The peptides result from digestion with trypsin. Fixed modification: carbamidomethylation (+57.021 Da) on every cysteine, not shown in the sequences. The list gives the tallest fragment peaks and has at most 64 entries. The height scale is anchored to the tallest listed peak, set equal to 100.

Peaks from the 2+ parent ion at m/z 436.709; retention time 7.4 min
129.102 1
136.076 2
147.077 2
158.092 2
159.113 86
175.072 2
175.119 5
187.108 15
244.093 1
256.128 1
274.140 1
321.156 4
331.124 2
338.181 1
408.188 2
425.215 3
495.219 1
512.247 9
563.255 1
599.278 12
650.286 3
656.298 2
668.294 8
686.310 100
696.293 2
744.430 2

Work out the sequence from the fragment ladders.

A neutral mass of 871.403 Da follows from the precursor at m/z 436.709 with charge 2+.

y series, C-terminal residue first, counted from water plus a proton (19.018):
y1 175.119: +156.101 = R
y2 338.181: +163.062 = Y
y3 425.215: +87.034 = S
y4 512.247: +87.032 = S
y5 599.278: +87.031 = S
y6 686.310: +87.032 = S
MH+ - last y ion: 186.10 = tentatively S + V, order unknown

b series, read from the N-terminus, starting from a proton (1.007):
b2 187.108: +186.101 = tentatively S + V, order unknown
b3 274.140: +87.032 = S

Sequence with mass gaps: <186.101>SSSSYR.

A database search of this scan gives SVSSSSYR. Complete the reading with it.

SV weighs 186.100, for the gap of 186.101.
The peptide's calculated mass is 871.404 Da.

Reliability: 99%
Ions assigned:
  175.119 y1
  338.181 y2
  425.215 y3
  512.247 y4
  599.278 y5
  686.310 y6
  187.108 b2
  274.140 b3
  158.092 y1-NH3
  321.156 y2-NH3
  408.188 y3-NH3
  495.219 y4-NH3
  668.294 y6-H2O
  256.128 b3-H2O
  159.113 a2
  147.077 int(SS-CO)
  175.072 int(SS)
  136.076 immonium Y